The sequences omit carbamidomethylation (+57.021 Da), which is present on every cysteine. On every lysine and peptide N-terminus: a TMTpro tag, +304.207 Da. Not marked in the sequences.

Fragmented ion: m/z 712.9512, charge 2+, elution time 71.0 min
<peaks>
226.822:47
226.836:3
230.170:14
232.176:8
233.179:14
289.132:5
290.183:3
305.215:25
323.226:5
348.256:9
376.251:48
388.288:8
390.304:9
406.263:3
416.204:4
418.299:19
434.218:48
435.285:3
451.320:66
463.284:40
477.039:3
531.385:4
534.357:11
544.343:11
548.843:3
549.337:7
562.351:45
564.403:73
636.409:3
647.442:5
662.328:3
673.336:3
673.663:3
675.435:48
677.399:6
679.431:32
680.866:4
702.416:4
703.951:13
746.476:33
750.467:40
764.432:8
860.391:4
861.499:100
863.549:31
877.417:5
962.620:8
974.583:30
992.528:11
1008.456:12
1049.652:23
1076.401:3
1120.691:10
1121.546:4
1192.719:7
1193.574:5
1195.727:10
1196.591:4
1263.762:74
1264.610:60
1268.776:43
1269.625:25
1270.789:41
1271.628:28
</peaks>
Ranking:
1. ASVLADIK (confidence 0.99)
Mass error: -1.2 ppm; Cleavages seen: 7 of 7; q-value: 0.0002; Protein match: DUF1585 domain-containing protein (Bd2532, Q6MK78); Location: 385-392; Organism: Bdellovibrio bacteriovorus; Order taken from the database: none
Ions assigned:
  305.22 intact tag
  348.26 a1
  376.25 b1
  435.29 a2
  451.32 y1
  463.28 b2
  534.36 a3
  544.34 b3-H2O
  562.35 b3
  564.40 y2
  647.44 a4
  675.44 b4
  679.43 y3
  703.95 prec-H2O 2+
  746.48 b5
  750.47 y4
  861.50 b6
  863.55 y5
  962.62 y6
  974.58 b7
  1049.65 y7
Likely also present: LMQSLDQMR (2+), giving y3 434.22, b2 549.34, y5 662.33, b3 677.40, b4 764.43, y7 877.42, y8 1008.46

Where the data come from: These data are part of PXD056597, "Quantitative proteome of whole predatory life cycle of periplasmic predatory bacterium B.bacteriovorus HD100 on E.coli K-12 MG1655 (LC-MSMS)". Sampled organism(s): Bdellovibrio bacteriovorus HD100. Sample details: strain: HD100 and K-12 MG1655; material: cell pellet; genotype: wild type; medium: Ca/HEPES buffer. Proteins were subjected to digestion with trypsin. Measurements were performed with Orbitrap Fusion Lumos as the instrument.